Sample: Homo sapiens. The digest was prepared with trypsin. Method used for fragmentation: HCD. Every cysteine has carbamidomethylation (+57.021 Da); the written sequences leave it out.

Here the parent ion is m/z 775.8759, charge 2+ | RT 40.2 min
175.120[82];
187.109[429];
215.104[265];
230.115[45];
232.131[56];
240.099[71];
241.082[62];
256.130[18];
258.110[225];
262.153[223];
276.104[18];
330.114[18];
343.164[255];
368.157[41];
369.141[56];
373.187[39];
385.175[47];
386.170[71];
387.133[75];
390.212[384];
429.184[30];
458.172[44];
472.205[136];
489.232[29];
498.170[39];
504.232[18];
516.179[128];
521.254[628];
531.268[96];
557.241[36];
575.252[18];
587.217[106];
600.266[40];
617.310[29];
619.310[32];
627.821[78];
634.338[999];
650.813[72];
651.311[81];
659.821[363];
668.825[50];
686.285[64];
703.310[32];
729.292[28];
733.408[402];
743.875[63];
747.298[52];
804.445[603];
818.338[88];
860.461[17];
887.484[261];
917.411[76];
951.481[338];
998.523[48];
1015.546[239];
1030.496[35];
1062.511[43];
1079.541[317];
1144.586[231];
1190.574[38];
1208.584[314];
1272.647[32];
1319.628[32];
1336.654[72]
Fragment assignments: 175.120: y1 +R | 262.153: y2 +S | 390.212: y3 +Q | 521.254: y4 +M | 634.338: y5 +L | 733.408: y6 +V | 804.445: y7 +A | 951.481: y8 +M[Oxidation] | 1079.541: y9 +Q | 1208.584: y10 +E | 1336.654: y11 +Q | 668.825: y11²⁺ | 215.104: b2 +DV | 343.164: b3 +Q | 472.205: b4 +E | 600.266: b5 +Q | 747.298: b6 +M[Oxidation] | 818.338: b7 +A | 917.411: b8 +V | 1030.496: b9 +L | 373.187: y3-NH3 | 504.232: y4-NH3 | 617.310: y5-NH3 | 887.484: y8-CH4SO | 1015.546: y9-CH4SO | 1062.511: y9-NH3 | 531.268: y9-H2O²⁺ | 1144.586: y10-CH4SO | 1190.574: y10-H2O | 1272.647: y11-CH4SO | 1319.628: y11-NH3 | 659.821: y11-H2O²⁺ | 729.292: b6-H2O | 187.109: a2 | 743.875: parent-CH4SO²⁺ | 230.115: internal-QE-CO | 240.099: internal-QE-H2O | 258.110: internal-QE | 276.104: internal-QM[Oxidation] | 368.157: internal-QEQ-H2O | 386.170: internal-QEQ
Peptide: DVQEQM[Oxidation]AVLMQSR
How sure: 99%
Also possible: nothing close
Precursor mass error: +9.3 ppm; Intensity explained: 87%; Cleavages seen: 11 of 12; Protein: Rab GTPase-binding effector protein 1 (RABEP1, Q15276); Organism: Homo sapiens; Precursor neutral mass: 1549.737 Da